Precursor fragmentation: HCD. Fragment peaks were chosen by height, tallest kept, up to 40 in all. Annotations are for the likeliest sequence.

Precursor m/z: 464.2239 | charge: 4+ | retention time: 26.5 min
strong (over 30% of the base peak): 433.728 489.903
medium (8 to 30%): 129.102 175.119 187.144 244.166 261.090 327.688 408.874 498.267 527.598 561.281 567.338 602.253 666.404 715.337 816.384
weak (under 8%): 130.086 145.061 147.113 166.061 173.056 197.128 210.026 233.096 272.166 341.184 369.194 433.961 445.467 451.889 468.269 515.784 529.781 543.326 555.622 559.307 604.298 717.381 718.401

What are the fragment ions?
a_2 = 145.06 | b_2 = 173.06 | y_1 = 175.12 | y_5(2+) = 327.69 | y_10(3+) = 408.87 | y_7(2+) = 433.73 | y_11(3+) = 451.89 | y_12(3+) = 489.90 | y_4 = 498.27 | y_13(3+) = 527.60 | y_14(3+) = 561.28 | y_10-17(2+) = 604.30

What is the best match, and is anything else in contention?
#1 GDTLNESRDPDRPPER | very strong

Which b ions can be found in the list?
b2.